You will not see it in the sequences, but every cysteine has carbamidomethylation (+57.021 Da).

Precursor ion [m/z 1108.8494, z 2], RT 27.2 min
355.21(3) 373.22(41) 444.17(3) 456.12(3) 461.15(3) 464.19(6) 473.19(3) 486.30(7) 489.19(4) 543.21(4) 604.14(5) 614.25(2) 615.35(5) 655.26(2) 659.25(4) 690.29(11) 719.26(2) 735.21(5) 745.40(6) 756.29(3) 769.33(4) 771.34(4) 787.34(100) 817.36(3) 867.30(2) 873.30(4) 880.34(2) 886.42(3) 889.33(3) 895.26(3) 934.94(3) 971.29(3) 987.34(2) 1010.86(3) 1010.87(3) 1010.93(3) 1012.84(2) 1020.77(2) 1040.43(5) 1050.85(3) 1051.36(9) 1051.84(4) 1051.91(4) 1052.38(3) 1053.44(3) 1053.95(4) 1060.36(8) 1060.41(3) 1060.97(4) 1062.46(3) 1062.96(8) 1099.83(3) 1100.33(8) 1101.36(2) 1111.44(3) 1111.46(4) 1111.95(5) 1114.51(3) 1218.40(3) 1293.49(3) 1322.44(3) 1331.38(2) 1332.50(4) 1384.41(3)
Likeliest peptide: QDCCGNCS(+79.97)DS(+79.97)EEELPTR
Match confidence: 90%
Modified residues: phosphorylation on S8 and phosphorylation on S10
Formula: C76H123N25O42P2S3
Calculated mass: 2215.6895 Da
Precursor error: -2.4 ppm
Explained intensity: 23%
Protein match: G protein-coupled receptor kinase 6 (GRK6, P43250)
Residues: 559-575
Measured neutral mass: 2215.684 Da
Order taken from the database: Q1-N6, S8-D9, S10-E12, P15-R17
Fragment ions: 373.22 -> y3 +PTR, 486.30 -> y4 +L, 615.35 -> y5 +E, 1040.43 -> y8 +S(+79.97)EE, 1322.44 -> y10 +S(+79.97)D, 735.21 -> b6, 895.26 -> b7 +C, 355.21 -> y3-H2O, 604.14 -> b5-NH3, 1099.83 -> prec-H2O(2+), 1100.33 -> prec-NH3(2+)

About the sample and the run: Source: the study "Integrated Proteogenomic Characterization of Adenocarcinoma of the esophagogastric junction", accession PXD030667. Material from Homo sapiens was analysed. The protease here was trypsin. MS/MS acquired on autoflex.